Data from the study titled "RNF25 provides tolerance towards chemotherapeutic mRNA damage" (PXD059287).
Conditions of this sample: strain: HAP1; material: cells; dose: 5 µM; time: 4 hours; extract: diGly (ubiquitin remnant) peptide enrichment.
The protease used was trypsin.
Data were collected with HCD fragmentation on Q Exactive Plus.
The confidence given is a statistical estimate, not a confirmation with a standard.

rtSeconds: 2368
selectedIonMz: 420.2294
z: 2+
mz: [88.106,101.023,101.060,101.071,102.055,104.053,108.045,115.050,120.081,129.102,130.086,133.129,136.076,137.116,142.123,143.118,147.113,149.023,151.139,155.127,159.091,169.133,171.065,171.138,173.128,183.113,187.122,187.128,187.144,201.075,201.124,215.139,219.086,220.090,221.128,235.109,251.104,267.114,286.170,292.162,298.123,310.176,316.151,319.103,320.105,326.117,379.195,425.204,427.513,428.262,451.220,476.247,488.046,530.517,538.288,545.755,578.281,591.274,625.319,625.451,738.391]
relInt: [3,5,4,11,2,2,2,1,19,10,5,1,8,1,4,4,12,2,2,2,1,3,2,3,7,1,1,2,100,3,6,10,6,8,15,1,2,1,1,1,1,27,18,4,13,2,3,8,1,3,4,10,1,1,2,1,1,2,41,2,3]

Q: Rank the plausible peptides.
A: TISLDYK
Posterior probability: 0.99

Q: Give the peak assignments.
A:
y1 147.113
y2 310.176
y3 425.204
y4 538.288
y5 625.319
b2 215.139
y1-H2O 129.102
y1-NH3 130.086
a2 187.144
int(IS-CO) 173.128
int(IS-H2O) 183.113
int(IS) 201.124
int(SLD) 316.151
Y immonium 136.076

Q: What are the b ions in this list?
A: b2.

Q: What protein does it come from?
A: Activating signal cointegrator 1 complex subunit 3 (ASCC3, Q8N3C0), residues 191 to 197.

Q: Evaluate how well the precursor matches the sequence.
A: The mass error is +0.7 ppm, as the calculated m/z is 420.2291.